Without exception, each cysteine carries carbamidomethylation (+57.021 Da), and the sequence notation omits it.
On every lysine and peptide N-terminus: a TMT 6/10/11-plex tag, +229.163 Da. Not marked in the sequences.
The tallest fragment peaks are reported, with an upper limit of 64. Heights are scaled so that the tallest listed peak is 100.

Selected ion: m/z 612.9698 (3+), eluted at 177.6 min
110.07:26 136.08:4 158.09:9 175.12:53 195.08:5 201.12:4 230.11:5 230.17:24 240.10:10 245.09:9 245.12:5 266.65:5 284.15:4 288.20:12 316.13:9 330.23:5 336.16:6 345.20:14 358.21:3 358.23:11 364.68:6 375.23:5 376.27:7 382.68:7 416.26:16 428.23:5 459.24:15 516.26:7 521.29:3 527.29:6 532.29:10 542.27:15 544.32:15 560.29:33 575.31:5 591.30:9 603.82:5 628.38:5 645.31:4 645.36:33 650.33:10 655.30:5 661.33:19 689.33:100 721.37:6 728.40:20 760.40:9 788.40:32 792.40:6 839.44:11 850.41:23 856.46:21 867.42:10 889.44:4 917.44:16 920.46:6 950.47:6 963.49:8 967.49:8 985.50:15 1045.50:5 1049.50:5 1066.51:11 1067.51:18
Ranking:
#1 DNTEVEQM(ox)TQQIR - firm
Modified residues: oxidation on M8
Error: -0.6 ppm
Explained intensity: 64%
Backbone bonds with an ion: 12 of 12
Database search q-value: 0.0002
Species: Chlamydomonas reinhardtii
Precursor neutral mass: 1835.888 Da
Ions assigned: {"158.09": "y1-NH3", "175.12": "y1", "230.11": "TQ internal", "230.17": "intact tag", "288.20": "y2", "345.20": "b1", "416.26": "y3", "459.24": "b2", "527.29": "y4-NH3", "532.29": "a3", "542.27": "b3-H2O", "544.32": "y4", "560.29": "b3", "645.36": "y5", "661.33": "a4", "689.33": "b4", "728.40": "y6-CH4SO", "760.40": "a5", "788.40": "b5", "792.40": "y6", "856.46": "y7-CH4SO", "889.44": "a6", "917.44": "b6", "920.46": "y7", "985.50": "y8-CH4SO", "1045.50": "b7", "1049.50": "y8"}

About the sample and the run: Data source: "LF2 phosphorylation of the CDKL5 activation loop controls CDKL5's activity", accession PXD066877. In terms of species, the sample is from Chlamydomonas reinhardtii. Recorded for this sample: method: TMT 6-plex, Q Exactive Plus. The protein sample was treated with trypsin for digestion. MS/MS fragmentation: HCD.